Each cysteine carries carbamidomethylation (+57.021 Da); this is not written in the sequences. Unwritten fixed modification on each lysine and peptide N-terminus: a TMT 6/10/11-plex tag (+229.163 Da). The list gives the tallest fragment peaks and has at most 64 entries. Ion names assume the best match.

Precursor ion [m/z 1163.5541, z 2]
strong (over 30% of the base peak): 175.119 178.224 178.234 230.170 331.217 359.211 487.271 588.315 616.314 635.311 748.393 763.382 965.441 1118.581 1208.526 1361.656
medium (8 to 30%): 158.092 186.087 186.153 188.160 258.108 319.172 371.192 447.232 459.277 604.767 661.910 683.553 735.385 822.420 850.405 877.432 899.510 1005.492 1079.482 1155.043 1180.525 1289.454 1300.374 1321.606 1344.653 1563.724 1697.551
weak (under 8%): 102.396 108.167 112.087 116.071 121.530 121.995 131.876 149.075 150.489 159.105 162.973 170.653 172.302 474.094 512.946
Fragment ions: 175.12 y1; 319.17 y3; 447.23 y4; 635.31 y6; 748.39 y7; 877.43 y8; 1005.49 y9; 1118.58 y10; 1361.66 y12; 1563.72 y14; 359.21 b1; 487.27 b2; 616.31 b3; 763.38 b4; 850.41 b5; 965.44 b6; 1079.48 b7; 1208.53 b8; 1321.61 b9; 158.09 y1-NH3; 331.22 a1; 459.28 a2; 588.32 a3; 735.39 a4; 822.42 a5; 1180.53 a8; 1155.04 prec-NH3 2+; 186.09 int QG; 258.11 int QE; 371.19 int ELQ; 112.09 imm. R-NH3; 230.17 tag ion
Hits:
1. EQEFSDNELQELSTQGSR, 99%
Formula: C93[13C]4H153N26[15N]O39
Bonds covered: 15 of 17
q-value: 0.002
Protein match: Clusterin (Clu, P05371)
Neutral mass: 2325.094 Da
Termini: one end was not made by the enzyme

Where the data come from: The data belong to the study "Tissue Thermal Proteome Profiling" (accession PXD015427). The biological material was derived from Rattus norvegicus. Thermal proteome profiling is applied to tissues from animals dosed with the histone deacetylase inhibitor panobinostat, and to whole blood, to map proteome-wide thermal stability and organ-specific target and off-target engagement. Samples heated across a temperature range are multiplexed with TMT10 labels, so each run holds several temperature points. The digest was prepared with trypsin. Fragment spectra were generated by HCD and measured on Q Exactive.